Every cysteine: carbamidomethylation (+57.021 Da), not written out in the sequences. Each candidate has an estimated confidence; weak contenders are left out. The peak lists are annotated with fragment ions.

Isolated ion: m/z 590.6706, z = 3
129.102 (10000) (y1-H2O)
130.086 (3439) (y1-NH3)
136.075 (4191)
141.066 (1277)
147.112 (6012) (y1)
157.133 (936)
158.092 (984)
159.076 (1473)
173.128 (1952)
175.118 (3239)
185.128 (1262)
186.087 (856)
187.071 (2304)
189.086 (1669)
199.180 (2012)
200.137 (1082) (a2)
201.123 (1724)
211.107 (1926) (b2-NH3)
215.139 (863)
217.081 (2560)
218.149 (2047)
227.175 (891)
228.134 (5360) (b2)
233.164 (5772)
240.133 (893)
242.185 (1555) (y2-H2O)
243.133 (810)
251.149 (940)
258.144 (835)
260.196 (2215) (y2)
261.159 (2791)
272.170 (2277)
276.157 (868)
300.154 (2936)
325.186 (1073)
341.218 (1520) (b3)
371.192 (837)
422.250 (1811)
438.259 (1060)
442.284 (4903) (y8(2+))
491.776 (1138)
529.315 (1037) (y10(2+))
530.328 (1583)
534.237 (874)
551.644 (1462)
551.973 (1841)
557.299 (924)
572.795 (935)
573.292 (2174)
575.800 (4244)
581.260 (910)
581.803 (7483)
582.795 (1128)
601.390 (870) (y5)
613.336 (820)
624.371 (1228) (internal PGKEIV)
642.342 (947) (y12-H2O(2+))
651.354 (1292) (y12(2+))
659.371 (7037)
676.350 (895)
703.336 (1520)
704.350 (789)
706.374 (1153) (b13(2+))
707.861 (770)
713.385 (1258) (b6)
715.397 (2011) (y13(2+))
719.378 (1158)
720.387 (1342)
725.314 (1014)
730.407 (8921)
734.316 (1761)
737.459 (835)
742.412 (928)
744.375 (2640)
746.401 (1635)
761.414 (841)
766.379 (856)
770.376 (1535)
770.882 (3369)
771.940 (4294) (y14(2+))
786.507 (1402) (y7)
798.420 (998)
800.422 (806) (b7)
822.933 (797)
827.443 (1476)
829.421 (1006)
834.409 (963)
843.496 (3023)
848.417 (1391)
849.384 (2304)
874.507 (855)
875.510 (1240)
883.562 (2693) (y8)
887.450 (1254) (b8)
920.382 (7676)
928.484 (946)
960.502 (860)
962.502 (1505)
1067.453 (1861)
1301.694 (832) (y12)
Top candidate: VQLKEDSSPGKEIVLK
Reliability: 99%
Explained intensity: 29% | Protein match: Methylglutaconyl-CoA hydratase, mitochondrial (100121877, A0A7M7G5J9) | Location: 27-42 | Neutral mass: 1768.990 Da | Residues the ladder does not order: V1-Q2, E5-D6, G10-K11, E12-I13

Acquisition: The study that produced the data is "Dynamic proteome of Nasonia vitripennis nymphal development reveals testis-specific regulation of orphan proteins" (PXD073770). Biological source: Nasonia vitripennis. The proteins underwent trypsin digestion. The mass spectrometer used for acquisition was Q Exactive HF.